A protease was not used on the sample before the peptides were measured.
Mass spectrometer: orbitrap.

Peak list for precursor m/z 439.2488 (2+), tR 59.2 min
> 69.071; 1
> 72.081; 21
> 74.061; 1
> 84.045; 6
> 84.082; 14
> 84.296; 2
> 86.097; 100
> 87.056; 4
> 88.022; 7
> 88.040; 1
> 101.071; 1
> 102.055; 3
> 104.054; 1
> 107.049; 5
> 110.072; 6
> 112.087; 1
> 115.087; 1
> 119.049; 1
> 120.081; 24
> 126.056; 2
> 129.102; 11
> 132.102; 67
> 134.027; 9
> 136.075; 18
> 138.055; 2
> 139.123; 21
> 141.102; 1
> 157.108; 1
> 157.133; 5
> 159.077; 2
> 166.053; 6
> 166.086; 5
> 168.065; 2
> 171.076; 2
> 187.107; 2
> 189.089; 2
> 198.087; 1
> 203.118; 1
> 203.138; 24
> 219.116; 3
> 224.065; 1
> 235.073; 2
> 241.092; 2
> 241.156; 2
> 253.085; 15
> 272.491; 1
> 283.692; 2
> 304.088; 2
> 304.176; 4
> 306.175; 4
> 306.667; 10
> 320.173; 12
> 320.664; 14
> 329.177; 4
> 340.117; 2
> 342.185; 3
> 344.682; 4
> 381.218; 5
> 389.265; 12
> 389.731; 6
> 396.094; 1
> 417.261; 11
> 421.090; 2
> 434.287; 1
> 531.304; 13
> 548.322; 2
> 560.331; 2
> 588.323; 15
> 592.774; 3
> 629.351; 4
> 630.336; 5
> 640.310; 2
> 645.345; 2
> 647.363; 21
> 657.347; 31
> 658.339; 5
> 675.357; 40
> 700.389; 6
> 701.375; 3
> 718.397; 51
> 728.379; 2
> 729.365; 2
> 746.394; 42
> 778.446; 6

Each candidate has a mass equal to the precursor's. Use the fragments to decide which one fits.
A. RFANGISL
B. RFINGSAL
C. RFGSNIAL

B, sequence RFINGSAL. The matched b and y ions number 3 for A, 8 for B and 5 for C.

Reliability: firm
Identified fragments: imm L/I 86.097 | imm N 87.056 | imm R-NH3 112.087 | imm F 120.081 | y1 132.102 | int. SA 159.077 | y2 203.138 | b2 304.176 | a3 389.265 | b3 417.261 | b4 531.304 | a5 560.331 | b5 588.323 | a6 647.363 | b6-H2O 657.347 | b6 675.357 | a7 718.397 | b7-H2O 728.379 | b7-NH3 729.365 | b7 746.394